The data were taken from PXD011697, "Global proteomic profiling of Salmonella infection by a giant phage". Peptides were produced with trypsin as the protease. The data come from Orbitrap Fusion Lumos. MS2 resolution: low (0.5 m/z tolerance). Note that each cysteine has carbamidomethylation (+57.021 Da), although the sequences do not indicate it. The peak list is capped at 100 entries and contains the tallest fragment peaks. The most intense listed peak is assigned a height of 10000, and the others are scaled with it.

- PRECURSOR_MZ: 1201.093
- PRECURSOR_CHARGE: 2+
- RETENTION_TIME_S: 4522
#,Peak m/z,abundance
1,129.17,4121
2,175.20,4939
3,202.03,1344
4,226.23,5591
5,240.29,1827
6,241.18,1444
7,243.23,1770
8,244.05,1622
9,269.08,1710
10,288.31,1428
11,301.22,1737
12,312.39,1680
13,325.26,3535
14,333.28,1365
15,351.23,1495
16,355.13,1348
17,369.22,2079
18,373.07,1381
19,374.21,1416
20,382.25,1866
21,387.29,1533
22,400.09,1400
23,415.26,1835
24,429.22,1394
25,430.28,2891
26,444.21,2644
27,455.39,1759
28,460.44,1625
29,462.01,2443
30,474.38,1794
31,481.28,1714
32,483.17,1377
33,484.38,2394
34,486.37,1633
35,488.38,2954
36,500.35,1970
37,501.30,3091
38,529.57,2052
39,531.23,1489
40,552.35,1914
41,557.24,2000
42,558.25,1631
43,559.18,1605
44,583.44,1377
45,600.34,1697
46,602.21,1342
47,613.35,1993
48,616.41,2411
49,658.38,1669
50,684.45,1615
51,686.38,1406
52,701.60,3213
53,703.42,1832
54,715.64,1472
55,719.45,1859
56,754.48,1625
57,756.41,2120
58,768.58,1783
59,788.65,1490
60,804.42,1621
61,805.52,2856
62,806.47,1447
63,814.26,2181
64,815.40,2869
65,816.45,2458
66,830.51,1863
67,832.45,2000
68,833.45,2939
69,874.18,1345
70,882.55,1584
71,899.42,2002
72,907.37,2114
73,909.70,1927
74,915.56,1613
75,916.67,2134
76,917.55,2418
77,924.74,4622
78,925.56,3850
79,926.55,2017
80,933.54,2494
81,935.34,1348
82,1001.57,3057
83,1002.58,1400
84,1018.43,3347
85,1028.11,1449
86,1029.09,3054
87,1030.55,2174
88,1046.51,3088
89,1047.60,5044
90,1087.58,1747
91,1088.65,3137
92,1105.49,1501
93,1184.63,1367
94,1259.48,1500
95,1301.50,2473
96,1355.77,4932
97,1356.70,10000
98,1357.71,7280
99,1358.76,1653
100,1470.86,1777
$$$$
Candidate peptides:
1) KEENW(+31.99)LTLPGNYPAYYAAIR, fairly confident
Modifications: dioxidation on W5; Calculated monoisotopic mass: 2400.1750 Da; Explained intensity: 21%; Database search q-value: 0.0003; Order not shown by the fragments: K1-E3, P9-N11, P13-A14
Matched peaks:
175.20 → y1
1355.77 → y12
924.74 → y8
501.30 → b4
1046.51 → b8
430.28 → y4
815.40 → b6-NH3
933.54 → b7
756.41 → y6
369.22 → b3-H2O
832.45 → b6
719.45 → b5
240.29 → b2-H2O
1087.58 → y9
804.42 → a6
915.56 → b7-H2O
387.29 → b3
288.31 → y2
1184.63 → y10-NH3